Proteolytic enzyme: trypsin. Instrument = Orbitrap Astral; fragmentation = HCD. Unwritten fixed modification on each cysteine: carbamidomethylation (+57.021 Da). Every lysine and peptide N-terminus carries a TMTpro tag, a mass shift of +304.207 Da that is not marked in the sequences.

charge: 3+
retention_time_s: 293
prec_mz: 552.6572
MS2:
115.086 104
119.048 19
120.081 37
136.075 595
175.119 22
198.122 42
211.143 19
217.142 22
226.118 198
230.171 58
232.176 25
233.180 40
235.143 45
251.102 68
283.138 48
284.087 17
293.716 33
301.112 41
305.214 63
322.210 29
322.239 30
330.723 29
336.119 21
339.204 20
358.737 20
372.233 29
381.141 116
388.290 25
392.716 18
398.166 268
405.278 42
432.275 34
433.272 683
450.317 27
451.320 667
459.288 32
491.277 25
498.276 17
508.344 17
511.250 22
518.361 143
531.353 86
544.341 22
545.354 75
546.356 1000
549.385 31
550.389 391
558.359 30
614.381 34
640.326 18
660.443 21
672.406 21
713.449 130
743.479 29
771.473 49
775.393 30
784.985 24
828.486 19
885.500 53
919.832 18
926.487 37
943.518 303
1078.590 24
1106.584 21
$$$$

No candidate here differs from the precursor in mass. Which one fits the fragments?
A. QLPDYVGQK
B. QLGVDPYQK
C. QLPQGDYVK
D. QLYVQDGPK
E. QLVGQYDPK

Pick C, QLPQGDYVK.

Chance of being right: 99%
Matched peaks: 136.075 is imm Y; 198.122 is internal-PQ-CO; 211.143 is internal-LP; 226.118 is internal-PQ; 283.138 is internal-PQG; 301.112 is internal-QGD; 305.214 is cleaved tag; 336.119 is internal-GDY; 339.204 is internal-LPQ; 398.166 is internal-PQGD; 405.278 is a1; 433.272 is b1; 451.320 is y1; 498.276 is y6-H2O++; 518.361 is a2; 546.356 is b2; 550.389 is y2; 713.449 is y3; 771.473 is b4; 828.486 is b5; 885.500 is y5; 926.487 is b6-NH3; 943.518 is b6; 1078.590 is a7; 1106.584 is b7